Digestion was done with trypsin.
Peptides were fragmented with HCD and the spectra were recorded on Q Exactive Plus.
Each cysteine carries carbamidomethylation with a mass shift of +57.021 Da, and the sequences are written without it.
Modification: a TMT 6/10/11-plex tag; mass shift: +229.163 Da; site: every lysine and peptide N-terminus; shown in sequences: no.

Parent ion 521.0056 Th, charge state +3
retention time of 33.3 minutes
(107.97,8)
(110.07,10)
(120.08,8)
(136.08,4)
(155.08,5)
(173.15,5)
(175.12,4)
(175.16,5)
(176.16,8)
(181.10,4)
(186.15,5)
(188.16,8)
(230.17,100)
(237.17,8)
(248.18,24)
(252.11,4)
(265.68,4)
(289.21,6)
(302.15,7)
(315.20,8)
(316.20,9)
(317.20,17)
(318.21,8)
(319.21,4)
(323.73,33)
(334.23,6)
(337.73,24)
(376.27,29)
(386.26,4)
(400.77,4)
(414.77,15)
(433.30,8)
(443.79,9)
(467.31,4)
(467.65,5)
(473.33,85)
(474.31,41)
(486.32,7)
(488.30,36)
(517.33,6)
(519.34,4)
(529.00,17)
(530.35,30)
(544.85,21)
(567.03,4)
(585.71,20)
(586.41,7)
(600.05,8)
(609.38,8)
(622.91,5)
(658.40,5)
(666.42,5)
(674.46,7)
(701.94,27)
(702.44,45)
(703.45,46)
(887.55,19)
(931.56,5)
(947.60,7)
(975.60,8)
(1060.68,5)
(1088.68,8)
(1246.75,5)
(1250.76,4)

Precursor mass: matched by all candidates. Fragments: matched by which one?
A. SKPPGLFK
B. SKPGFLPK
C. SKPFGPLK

Best fit: B
The number of matched b and y ions is 7 for A, 15 for B and 10 for C.

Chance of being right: 0.99
Fragment assignments: y1 +K = 376.27, y2 +P = 473.33, y2^2+ = 237.17, y3 +L = 586.41, y6 +PGF = 887.55, y7^2+ +K = 622.91, b1 +S = 317.20, b2 +K = 674.46, b2^2+ = 337.73, b3^2+ +P = 386.26, b4^2+ +G = 414.77, b5 +F = 975.60, b5^2+ = 488.30, b6 +L = 1088.68, b6^2+ = 544.85, a1 = 289.21, a5 = 947.60, a6 = 1060.68, int. PGF = 302.15, imm F = 120.08, tag ion = 230.17